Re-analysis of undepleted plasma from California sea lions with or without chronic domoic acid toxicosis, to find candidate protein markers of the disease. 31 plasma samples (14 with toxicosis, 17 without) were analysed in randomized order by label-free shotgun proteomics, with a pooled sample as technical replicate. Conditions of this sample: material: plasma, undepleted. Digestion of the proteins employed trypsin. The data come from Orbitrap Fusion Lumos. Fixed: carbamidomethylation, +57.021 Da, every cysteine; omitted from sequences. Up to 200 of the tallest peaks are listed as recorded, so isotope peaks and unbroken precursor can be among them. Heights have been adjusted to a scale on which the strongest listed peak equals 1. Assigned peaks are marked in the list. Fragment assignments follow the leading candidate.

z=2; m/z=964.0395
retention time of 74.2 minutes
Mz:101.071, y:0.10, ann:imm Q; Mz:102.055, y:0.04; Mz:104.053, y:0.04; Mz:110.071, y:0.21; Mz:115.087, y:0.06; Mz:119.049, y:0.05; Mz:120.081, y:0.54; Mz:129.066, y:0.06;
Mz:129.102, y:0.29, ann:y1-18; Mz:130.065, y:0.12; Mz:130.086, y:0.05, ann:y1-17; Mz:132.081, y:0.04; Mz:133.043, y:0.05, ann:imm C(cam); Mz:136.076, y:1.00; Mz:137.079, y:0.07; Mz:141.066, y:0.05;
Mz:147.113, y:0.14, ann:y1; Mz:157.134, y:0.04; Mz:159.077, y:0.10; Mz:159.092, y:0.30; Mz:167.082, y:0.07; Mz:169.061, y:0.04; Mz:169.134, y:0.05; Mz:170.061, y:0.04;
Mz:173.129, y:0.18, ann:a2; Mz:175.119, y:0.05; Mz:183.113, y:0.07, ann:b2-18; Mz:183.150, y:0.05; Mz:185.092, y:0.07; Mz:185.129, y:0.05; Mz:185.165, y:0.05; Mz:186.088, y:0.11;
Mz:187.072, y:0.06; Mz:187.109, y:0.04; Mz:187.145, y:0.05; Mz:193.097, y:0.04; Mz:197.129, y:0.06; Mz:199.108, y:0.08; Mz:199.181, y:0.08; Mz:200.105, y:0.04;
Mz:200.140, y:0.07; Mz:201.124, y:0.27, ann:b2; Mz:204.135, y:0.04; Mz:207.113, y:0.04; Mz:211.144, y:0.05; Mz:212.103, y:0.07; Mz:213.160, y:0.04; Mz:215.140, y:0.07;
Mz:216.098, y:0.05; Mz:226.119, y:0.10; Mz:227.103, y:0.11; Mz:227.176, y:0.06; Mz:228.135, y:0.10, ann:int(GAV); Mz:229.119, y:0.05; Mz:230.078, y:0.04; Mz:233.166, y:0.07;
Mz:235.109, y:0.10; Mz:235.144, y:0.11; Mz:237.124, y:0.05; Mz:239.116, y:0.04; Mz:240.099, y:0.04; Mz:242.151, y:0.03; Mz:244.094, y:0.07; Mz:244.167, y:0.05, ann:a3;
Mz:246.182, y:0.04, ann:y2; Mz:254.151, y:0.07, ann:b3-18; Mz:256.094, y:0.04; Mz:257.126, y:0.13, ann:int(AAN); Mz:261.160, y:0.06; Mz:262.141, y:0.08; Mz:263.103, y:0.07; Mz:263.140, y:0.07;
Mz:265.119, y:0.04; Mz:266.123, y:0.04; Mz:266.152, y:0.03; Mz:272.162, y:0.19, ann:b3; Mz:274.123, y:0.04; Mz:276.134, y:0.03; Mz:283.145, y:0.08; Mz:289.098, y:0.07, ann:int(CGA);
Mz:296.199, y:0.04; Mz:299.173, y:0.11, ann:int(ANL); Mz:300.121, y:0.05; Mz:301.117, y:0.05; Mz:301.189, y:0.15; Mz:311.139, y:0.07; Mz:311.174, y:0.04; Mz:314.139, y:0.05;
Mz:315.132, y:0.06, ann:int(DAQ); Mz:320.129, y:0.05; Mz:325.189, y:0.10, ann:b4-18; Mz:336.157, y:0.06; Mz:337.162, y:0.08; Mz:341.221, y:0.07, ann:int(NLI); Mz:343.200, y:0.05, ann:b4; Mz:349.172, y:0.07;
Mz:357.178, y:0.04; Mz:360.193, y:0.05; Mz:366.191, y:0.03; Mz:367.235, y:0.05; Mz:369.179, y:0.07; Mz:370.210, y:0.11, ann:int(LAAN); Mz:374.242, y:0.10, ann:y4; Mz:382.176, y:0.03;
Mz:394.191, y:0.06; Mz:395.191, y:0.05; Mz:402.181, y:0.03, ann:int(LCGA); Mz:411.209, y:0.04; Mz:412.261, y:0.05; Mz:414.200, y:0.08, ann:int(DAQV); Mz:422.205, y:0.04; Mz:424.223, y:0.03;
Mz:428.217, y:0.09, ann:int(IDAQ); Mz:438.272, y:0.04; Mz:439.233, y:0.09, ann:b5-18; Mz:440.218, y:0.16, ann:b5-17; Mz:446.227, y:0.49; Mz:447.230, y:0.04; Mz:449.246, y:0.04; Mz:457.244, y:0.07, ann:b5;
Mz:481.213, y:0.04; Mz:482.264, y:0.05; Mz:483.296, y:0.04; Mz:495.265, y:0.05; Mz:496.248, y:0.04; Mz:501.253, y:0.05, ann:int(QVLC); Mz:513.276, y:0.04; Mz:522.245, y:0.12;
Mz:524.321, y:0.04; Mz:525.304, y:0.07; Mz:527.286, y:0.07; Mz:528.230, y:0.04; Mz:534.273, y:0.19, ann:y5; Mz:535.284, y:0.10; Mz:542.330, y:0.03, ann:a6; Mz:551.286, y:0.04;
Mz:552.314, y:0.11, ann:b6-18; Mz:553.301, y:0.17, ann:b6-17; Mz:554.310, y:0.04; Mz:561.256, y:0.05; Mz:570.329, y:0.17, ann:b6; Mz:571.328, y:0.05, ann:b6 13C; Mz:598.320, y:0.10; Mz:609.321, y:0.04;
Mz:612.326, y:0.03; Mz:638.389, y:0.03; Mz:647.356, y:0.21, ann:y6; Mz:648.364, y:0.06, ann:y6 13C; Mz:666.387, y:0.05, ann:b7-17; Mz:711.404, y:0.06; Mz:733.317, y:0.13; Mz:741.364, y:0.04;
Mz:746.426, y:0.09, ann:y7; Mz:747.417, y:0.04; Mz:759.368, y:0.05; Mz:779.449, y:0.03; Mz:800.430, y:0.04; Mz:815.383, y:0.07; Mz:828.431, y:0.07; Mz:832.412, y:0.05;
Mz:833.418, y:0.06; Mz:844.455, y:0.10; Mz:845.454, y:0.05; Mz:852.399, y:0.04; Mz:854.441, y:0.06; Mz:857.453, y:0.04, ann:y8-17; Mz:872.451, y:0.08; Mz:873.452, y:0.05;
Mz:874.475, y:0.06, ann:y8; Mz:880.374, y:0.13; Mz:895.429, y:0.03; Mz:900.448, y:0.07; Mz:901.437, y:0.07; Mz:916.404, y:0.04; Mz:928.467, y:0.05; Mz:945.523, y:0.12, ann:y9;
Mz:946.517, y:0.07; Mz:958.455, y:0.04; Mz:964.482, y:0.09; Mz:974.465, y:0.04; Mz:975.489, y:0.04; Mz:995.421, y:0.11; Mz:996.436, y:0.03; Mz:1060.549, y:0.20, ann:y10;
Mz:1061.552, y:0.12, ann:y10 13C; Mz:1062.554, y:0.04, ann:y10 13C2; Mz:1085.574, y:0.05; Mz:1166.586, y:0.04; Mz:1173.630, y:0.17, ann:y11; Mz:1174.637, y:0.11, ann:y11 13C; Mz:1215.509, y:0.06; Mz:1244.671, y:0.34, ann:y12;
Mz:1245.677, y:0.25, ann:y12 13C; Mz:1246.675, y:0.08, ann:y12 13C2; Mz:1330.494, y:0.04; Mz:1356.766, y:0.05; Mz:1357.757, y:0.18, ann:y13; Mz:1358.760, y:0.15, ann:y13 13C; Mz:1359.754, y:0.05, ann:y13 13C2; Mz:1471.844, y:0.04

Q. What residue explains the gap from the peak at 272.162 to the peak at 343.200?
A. The gap is 71.038, which matches alanine (A), residue mass 71.037.

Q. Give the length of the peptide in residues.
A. Peptide length = 19 residues.

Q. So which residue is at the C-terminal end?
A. Lysine (K).

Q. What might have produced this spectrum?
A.
- SLAANLIAIDAQVLCGAVK: 99%